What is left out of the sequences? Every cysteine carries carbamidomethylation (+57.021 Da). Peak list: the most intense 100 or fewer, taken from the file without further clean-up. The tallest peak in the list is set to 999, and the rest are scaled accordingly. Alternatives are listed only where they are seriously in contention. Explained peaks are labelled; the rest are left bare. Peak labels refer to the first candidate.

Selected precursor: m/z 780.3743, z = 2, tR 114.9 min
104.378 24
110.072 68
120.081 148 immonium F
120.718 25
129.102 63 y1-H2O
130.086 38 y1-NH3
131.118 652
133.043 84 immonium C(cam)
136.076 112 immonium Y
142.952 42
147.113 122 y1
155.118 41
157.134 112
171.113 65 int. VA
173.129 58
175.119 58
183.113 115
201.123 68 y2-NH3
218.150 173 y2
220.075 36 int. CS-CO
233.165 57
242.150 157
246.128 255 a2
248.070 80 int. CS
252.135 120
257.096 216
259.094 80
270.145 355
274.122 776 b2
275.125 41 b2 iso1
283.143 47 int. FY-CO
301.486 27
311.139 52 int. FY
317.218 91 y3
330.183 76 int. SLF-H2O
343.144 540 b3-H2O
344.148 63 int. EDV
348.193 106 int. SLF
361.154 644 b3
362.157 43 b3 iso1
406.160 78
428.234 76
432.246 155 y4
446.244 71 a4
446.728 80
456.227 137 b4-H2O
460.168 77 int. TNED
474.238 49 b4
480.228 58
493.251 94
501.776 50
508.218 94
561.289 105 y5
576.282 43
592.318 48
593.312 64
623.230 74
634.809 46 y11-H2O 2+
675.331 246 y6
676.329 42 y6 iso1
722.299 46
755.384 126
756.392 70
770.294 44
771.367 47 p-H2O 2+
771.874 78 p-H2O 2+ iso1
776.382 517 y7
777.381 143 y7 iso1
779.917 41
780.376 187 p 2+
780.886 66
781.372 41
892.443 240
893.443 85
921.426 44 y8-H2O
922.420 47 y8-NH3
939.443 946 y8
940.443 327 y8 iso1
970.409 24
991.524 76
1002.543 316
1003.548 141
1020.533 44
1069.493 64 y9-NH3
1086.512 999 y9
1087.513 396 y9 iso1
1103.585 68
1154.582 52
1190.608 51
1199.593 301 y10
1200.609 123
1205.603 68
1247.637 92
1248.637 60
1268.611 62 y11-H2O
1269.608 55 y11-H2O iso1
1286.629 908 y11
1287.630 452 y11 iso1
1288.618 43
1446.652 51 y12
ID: LCSLFYTNEDVAK
Confidence: near certain
Molecular formula: C69H106N16O23S | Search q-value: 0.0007

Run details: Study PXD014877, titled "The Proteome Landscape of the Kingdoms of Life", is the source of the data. Experimental condition: organism: Gallus gallus; fraction: high-pH fraction 7. The sample was digested using trypsin. The instrument was Q Exactive, and the fragmentation method was HCD.